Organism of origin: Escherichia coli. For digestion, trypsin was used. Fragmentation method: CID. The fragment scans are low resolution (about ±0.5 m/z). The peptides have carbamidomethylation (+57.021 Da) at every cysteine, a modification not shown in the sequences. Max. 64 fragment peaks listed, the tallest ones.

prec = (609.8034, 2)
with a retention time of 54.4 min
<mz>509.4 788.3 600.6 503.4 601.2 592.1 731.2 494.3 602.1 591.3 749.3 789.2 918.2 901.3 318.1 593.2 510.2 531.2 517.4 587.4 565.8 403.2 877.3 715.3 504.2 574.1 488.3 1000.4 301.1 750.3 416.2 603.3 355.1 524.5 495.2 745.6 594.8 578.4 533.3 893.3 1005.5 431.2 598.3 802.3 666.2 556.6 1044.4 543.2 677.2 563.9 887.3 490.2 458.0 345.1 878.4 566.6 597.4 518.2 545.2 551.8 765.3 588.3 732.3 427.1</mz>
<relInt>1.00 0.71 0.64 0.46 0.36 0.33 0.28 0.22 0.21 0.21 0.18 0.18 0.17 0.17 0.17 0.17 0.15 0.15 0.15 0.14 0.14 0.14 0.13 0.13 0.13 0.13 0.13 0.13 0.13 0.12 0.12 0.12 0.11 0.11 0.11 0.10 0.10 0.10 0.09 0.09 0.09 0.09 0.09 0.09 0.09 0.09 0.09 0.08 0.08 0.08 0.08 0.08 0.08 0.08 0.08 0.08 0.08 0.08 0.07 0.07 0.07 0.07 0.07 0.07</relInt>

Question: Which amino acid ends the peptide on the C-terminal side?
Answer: Lysine, written K.

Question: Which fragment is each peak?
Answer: 301.1 [y(3) +PGK], 731.2 [y(7)], 788.3 [y(8) +G], 901.3 [y(9) +I], 318.1 [b(3) +IGF], 431.2 [b(4) +I], 488.3 [b(5) +G], 918.2 [b(9)], 403.2 [a(4)], 600.6 [prec-H2O++], 732.3 [y(7) isotope]

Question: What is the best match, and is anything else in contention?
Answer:
  IGFIGGEDEPGK	near certain

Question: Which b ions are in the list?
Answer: b3, b4, b5 and b9.